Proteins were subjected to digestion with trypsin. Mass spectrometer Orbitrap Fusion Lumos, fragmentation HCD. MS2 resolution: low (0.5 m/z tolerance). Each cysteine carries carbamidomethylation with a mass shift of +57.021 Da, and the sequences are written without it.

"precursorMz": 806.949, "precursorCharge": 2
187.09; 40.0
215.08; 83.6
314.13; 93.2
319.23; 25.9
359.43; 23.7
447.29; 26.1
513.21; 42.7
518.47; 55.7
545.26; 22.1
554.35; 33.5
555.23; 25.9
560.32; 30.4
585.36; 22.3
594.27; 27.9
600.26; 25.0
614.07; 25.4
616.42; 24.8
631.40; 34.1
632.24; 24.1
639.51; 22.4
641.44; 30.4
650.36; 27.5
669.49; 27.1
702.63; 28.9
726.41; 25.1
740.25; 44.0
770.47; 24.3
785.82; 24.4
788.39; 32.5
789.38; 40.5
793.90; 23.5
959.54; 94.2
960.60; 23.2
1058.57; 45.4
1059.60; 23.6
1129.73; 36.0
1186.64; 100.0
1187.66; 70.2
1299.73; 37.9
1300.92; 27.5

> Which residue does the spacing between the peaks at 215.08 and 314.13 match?
The observed gap, 99.05, agrees with the residue mass of valine (V), 99.07.

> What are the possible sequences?
  DVVLGAVEQALAQATK (secure, 99%)

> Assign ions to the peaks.
y12: 1186.64
y9: 959.54
b3: 314.13
b2: 215.08
y12 M+1: 1187.66
y5: 518.47
y10: 1058.57
a2: 187.09
y13: 1299.73
y11: 1129.73
y6: 631.40
y7: 702.63
y12^2+: 594.27
y13^2+: 650.36
y13 M+1: 1300.92
y4: 447.29
y3: 319.23
y10 M+1: 1059.60
y9 M+1: 960.60

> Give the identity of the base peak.
The peak at m/z 1186.64 belongs to y12, i.e. the last 12 residues (GAVEQALAQATK), charge 1+.

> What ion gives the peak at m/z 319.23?
Peak m/z 319.23 -> y3: the last 3 residues (ATK), charge 1+.

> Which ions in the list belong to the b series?
b2 and b3.